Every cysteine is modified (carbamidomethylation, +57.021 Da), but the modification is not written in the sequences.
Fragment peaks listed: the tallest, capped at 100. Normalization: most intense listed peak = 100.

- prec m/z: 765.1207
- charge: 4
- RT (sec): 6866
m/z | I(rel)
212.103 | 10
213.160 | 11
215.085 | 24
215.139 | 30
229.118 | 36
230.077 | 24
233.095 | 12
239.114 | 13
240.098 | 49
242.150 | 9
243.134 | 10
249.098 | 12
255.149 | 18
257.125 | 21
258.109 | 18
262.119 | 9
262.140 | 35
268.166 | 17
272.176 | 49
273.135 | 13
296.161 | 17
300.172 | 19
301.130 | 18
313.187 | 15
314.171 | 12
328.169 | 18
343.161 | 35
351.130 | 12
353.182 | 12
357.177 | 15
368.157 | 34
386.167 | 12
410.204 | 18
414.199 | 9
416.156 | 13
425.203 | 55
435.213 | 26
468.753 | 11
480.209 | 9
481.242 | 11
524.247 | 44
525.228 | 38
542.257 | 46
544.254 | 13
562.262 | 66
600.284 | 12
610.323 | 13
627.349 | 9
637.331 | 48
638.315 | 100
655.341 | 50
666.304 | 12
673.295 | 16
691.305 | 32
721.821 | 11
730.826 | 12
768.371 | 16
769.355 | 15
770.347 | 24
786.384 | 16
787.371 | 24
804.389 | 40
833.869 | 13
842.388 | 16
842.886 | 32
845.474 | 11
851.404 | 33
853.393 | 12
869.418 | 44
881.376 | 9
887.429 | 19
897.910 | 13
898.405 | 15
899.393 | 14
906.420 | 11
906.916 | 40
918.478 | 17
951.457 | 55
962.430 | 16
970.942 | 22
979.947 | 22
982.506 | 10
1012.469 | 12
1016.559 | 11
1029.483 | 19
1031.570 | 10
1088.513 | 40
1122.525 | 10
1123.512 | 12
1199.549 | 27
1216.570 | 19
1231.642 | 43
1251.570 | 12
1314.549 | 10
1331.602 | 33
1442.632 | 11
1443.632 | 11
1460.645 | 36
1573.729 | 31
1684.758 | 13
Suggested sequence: QAIDNIMTIVEQQLEDQHFLEHYDK [very high, 99%]
Calculated mass: 3056.4550 Da
Precursor mass error: -0.4 ppm
Bonds covered: 19 of 24
Neutral mass: 3056.454 Da
Order taken from the database: Q1-I3, D4-N5, E11-Q12, D24-K25
Labelled peaks:
  262.14 y2+
  425.20 y3+
  562.26 y4+
  691.31 y5+
  804.39 y6+
  951.46 y7+
  1088.51 y8+
  1216.57 y9+
  1331.60 y10+
  666.30 y10++
  1460.65 y11+
  730.83 y11++
  1573.73 y12+
  787.37 y12++
  851.40 y13++
  979.95 y15++
  1029.48 y16++
  313.19 b3+
  542.26 b5+
  655.34 b6+
  786.38 b7+
  887.43 b8+
  544.25 y4-H2O+
  673.30 y5-H2O+
  1199.55 y9-NH3+
  600.28 y9-NH3++
  1442.63 y11-H2O+
  721.82 y11-H2O++
  1684.76 y13-NH3+
  842.39 y13-H2O++
  842.89 y13-NH3++
  906.42 y14-H2O++
  906.92 y14-NH3++
  970.94 y15-H2O++
  296.16 b3-NH3+
  410.20 b4-H2O+
  524.25 b5-H2O+
  525.23 b5-NH3+
  637.33 b6-H2O+
  638.32 b6-NH3+
  768.37 b7-H2O+
  769.36 b7-NH3+
  869.42 b8-H2O+
  982.51 b9-H2O+
  627.35 a6+
  213.16 internal IV
  215.09 internal MT-H2O
  215.14 internal TI
  229.12 internal ID
  230.08 internal DN
  233.10 internal MT
  240.10 internal EQ-H2O
  242.15 internal QL
  243.13 internal LE
  257.13 internal QQ
  258.11 internal EQ
  273.14 internal HY-CO
  301.13 internal HY
  343.16 internal IDN
  357.18 internal VEQ
  368.16 internal EQQ-H2O
  386.17 internal EQQ
  414.20 internal AIDN
  416.16 internal HYD
  1443.63 y11-H2O+ isotope

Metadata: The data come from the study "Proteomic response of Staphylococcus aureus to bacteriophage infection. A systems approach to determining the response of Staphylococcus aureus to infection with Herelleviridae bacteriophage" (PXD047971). Sample species: Staphylococcus aureus. Recorded for this sample: strain: SA191REV (sequence type 239); material: cells; medium: LB. The peptides result from digestion with trypsin. MS used: Q Exactive HF.